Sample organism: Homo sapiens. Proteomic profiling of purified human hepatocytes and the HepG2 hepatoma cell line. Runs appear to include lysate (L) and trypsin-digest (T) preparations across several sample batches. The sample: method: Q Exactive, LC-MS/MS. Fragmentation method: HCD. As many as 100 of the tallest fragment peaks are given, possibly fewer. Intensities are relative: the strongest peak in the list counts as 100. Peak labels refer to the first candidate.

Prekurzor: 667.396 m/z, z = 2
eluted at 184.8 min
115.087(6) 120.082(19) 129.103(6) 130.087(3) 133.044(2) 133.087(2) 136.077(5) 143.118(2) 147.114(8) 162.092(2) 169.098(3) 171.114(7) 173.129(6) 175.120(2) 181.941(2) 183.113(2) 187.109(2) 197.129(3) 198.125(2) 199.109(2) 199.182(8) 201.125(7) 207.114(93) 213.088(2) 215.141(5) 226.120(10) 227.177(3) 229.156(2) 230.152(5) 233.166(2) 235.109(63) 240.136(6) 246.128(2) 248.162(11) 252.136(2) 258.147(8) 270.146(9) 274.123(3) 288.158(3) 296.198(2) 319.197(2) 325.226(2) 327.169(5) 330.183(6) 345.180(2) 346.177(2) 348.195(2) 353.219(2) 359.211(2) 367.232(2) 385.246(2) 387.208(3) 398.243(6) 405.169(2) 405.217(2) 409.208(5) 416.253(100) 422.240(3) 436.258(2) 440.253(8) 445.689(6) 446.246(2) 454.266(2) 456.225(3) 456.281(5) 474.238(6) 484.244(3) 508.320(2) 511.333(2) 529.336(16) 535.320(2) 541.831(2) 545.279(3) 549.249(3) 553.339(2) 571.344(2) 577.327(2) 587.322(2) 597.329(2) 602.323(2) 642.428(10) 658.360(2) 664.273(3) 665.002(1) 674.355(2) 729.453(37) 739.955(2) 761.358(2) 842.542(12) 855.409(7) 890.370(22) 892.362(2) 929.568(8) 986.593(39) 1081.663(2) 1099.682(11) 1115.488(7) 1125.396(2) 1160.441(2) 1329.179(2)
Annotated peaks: 147.114 [y1 +K] | 248.162 [y2 +T] | 319.197 [y3 +A] | 416.253 [y4 +P] | 529.336 [y5 +L] | 642.428 [y6 +L] | 729.453 [y7 +S] | 842.542 [y8 +L] | 929.568 [y9 +S] | 986.593 [y10 +G] | 1099.682 [y11 +L] | 235.109 [b2 +SF] | 348.195 [b3 +L] | 405.217 [b4 +G] | 129.103 [y1-H2O] | 130.087 [y1-NH3] | 230.152 [y2-H2O] | 398.243 [y4-H2O] | 511.333 [y5-H2O] | 456.281 [y9-H2O^2] | 1081.663 [y11-H2O] | 541.831 [y11-NH3^2] | 330.183 [b3-H2O] | 387.208 [b4-H2O] | 474.238 [b5-H2O] | 587.322 [b6-H2O] | 674.355 [b7-H2O] | 207.114 [a2] | 143.118 [int. LG-CO] | 169.098 [int. PA] | 171.114 [int. LG] | 173.129 [int. SL-CO] | 183.113 [int. SL-H2O] | 199.182 [int. LL-CO] | 201.125 [int. SL] | 227.177 [int. LL] | 240.136 [int. LGS-H2O] | 252.136 [int. PAT-H2O] | 258.147 [int. LGS] | 270.146 [int. PAT] | 288.158 [int. SLS] | 345.180 [int. GSLS] | 120.082 [immonium F]
Call: SFLGSLSLLPATK
Assignment confidence: 0.99
Formula: C62H104N14O18; Theoretical neutral mass: 1332.7653 Da; Matched intensity: 75%; Bonds covered: 11 of 12; Protein's organism: Homo sapiens; Observed mass: 1332.777 Da; Order not fixed by the main ion series: S1-F2